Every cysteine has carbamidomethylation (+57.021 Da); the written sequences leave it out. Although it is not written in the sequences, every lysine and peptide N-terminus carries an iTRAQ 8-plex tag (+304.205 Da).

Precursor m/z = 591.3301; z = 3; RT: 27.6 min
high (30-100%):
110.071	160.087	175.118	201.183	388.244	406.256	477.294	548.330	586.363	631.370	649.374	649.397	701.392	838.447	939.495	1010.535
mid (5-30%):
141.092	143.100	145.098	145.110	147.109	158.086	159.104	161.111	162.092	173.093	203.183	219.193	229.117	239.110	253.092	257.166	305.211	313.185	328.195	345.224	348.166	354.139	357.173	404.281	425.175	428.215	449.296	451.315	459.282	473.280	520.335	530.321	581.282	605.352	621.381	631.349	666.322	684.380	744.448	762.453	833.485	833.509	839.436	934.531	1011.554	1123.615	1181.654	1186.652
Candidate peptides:
#1 TAATIATHDLQAVR (99%)
Molecular formula: C69[13C]7H130N23[15N]O24 | Calculated mass: 1770.9895 Da | Share of listed intensity explained: 70% | Backbone bonds with an ion: 12 of 13 | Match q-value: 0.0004 | Protein match: Leucine-rich repeat-containing protein 47 (Lrrc47, Q505F5) | Residues: 370-383 | Organism: Mus musculus | Precursor neutral mass: 1770.968 Da
What each peak is: 110.071 is imm(H), 145.098 is int. AT-CO, 173.093 is int. AT, 175.118 is y1+, 229.117 is int. DL, 253.092 is int. HD, 305.211 is whole tag, 313.185 is int. LQA, 328.195 is y3-NH3+, 345.224 is y3+, 354.139 is int. THD, 357.173 is int. DLQ, 406.256 is b1+, 425.175 is int. ATHD, 449.296 is a2+, 459.282 is b2-H2O+, 473.280 is y4+, 477.294 is b2+, 520.335 is a3+, 530.321 is b3-H2O+, 548.330 is b3+, 586.363 is y5+, 621.381 is a4+, 631.370 is b4-H2O+, 649.374 is b4+, 701.392 is y6+, 744.448 is b5-H2O+, 762.453 is b5+, 833.509 is b6+, 838.447 is y7+, 934.531 is b7+, 939.495 is y8+, 1010.535 is y9+, 1123.615 is y10+, 1186.652 is b9+

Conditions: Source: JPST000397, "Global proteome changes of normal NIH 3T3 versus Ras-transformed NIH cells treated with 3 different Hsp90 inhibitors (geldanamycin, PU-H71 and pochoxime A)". The sample under study is from Mus musculus. The sample: material: cultured fibroblast cells; time: 24 h treatment; medium: DMEM with 10% fetal bovine serum; mixed in run: normal NIH-3T3 and Ras-transformed NIH-3T3 cells treated with vehicle (DMSO), geldanamycin, PU-H71 or pochoxime A. Digestion was done with trypsin. Spectra were acquired on TripleTOF 5600.